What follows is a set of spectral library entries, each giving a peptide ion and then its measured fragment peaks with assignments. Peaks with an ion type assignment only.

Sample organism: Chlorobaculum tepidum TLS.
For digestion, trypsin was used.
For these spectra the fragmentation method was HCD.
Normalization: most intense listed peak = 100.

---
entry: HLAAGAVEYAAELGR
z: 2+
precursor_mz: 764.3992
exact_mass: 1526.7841
x: [223.155,229.119,232.140,243.134,251.150,304.177,322.187,345.224,393.225,450.247,474.267,493.288,521.283,545.306,616.341,620.353,749.397,755.395,779.404,908.447,1007.515,1078.554,1135.573,1206.611,1277.648,1390.731]
rel: [53,1,1,2,49,20,8,7,4,2,2,3,4,2,3,2,2,5,8,12,13,6,27,34,100,24]
assignment: ["a2","internal VE","y2","internal EL","b2","b3-H2O","b3","y3","b4","b5","y4","a6","b6","y5","y6","b7","b8","prec-H2O++","y7","y8","y9","y10","y11","y12","y13","y14"]
Est. probability: 99%

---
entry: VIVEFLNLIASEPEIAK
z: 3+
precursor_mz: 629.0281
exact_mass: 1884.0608
x: [185.165,199.108,200.139,201.123,213.159,218.150,227.102,228.134,229.118,233.165,243.133,261.159,277.119,312.227,331.234,340.187,341.216,375.202,376.186,411.224,441.270,489.271,557.329,588.339,686.373,701.424,773.404,798.438,815.466,826.428,844.441,928.550,957.525,1184.656]
rel: [38,4,6,5,30,15,27,8,15,7,4,4,5,7,12,14,7,6,10,12,13,6,69,16,9,13,50,12,20,6,100,20,27,6]
assignment: ["a2","internal EP-CO","y2-H2O","y2-NH3","b2","y2","internal EP","internal LN","internal VE","internal FL-CO","internal EI","internal FL","internal EF","b3","y3","internal PEI","internal LNL","internal FLN","internal VEF","internal PEIA","b4","internal IVEF","y5","b5","y6","b6","y7","b7-NH3","b7","y8-H2O","y8","b8","y9","y11"]
Est. probability: 99%

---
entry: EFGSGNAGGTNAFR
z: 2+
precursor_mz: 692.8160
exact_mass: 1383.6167
x: [186.087,249.123,259.107,322.188,333.157,393.225,403.161,490.240,507.266,608.314,645.263,665.336,722.358,793.395,907.439,947.436,964.460,1051.489,1091.486,1108.514]
rel: [5,45,35,7,7,10,6,7,15,10,11,31,100,59,24,14,45,19,8,58]
assignment: ["internal NA","a2","b2-H2O","y2","internal NAF","y3","b4-H2O","y4-NH3","y4","y5","b7-H2O","y6","y7","y8","y9","y10-NH3","y10","y11","y12-NH3","y12"]
Est. probability: 99%

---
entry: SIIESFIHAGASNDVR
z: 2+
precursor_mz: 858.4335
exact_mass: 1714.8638
x: [201.123,257.160,274.187,718.346,789.384,926.444,1039.529,1273.625,1402.670]
rel: [47,14,90,31,66,100,35,24,32]
assignment: ["b2","y2-NH3","y2","y7","y8","y9","y10","y12","y13"]
Est. probability: 90%

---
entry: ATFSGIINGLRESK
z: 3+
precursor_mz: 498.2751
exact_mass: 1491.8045
x: [199.180,207.112,216.133,221.129,227.175,234.145,235.107,249.124,258.144,274.119,292.129,302.150,458.763,515.308,543.818,587.333,660.867,689.395,786.413,803.438,899.497,916.521,1029.596,1086.623,1173.653]
rel: [13,18,8,29,10,17,10,7,20,20,16,17,26,9,23,46,21,43,22,100,14,85,8,18,10]
assignment: ["internal II-CO","internal FS-CO","y2-H2O","internal TF-CO","internal II","y2","internal FS","internal TF","internal SGI","internal FSG-H2O","internal FSG","b3-H2O","y8++","y9++","y10++","y11++","y12++","y6","b8-H2O","y7","y8-NH3","y8","y9","y10","y11"]
Est. probability: 99%

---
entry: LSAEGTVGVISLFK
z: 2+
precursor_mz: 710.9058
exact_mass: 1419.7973
x: [183.112,187.071,201.087,201.123,254.150,258.108,270.108,272.160,288.119,294.181,345.140,357.213,373.209,401.203,407.265,440.213,494.297,541.263,607.381,640.329,706.451,763.471,862.539,963.587,1002.596,1020.608,1131.639,1149.651,1220.688,1289.708,1307.722]
rel: [42,7,22,31,50,7,7,9,11,32,6,6,8,8,14,8,42,5,30,5,12,100,49,24,13,81,12,39,29,5,19]
assignment: ["b2-H2O","internal EG","internal AE","b2","b3-H2O","internal AEG","internal SAE-H2O","b3","internal SAE","y2","internal SAEG","internal TVGV","a4","b4","y3","b5-H2O","y4","b6-H2O","y5","b7-H2O","y6","y7","y8","y9","y10-H2O","y10","y11-H2O","y11","y12","y13-H2O","y13"]
Est. probability: 99%